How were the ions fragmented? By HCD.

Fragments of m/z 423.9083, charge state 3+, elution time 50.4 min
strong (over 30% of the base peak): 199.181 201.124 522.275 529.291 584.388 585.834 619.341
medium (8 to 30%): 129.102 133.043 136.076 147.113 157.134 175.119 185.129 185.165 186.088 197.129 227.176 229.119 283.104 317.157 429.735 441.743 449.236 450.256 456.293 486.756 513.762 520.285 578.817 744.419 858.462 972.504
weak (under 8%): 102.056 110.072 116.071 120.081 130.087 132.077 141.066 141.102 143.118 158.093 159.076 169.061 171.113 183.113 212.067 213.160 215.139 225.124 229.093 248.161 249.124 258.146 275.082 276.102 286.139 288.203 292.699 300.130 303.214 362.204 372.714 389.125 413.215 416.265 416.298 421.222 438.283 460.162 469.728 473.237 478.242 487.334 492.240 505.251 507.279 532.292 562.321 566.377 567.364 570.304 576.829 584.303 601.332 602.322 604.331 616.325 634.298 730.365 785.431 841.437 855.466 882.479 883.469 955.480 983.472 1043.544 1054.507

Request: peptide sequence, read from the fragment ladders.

A precursor at m/z 423.9083 with charge 3+ means a neutral mass of 1268.703 Da.

The y series is read from the C-terminus and starts from water plus a proton (19.018):
y1 147.113: +128.095 = K
y2 303.214: +156.101 = R
y3 416.298: +113.084 = L/I
y4 487.334: +71.036 = A
y5 584.388: +97.054 = P
y6 744.419: +160.031 = C(+57.02)
y7 858.462: +114.043 = N
y8 972.504: +114.042 = N
y9 1043.544: +71.040 = A
MH+ minus the last y ion: 226.17 = possibly L/I + L/I

Combined: [gap 226.17]ANNC[+57.0215]PALRK. These steps give only the mass of each gap. Any L could be I.

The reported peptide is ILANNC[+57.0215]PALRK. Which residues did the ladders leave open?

226.17: IL, 226.168 by calculation
Total: 1268.702 Da calculated, 1268.703 Da from the precursor.

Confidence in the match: 99%
Peaks accounted for: y1 at 147.113, y2 at 303.214, y3 at 416.298, y4 at 487.334, y5 at 584.388, y5²⁺ at 292.699, y6 at 744.419, y6²⁺ at 372.714, y7 at 858.462, y7²⁺ at 429.735, y8 at 972.504, y8²⁺ at 486.756, y9 at 1043.544, y9²⁺ at 522.275, y10²⁺ at 578.817, b2 at 227.176, y1-H2O at 129.102, y1-NH3 at 130.087, y5-NH3 at 567.364, y7-NH3 at 841.437, y7-NH3²⁺ at 421.222, y8-NH3 at 955.480, y8-NH3²⁺ at 478.242, y9-NH3²⁺ at 513.762, y10-NH3²⁺ at 570.304, a2 at 199.181, internal-ANN at 300.130, internal-NNC[+57.0215] at 389.125, internal-LANN at 413.215, internal-PALR at 438.283, internal-ANNC[+57.0215] at 460.162, C(cam) immonium at 133.043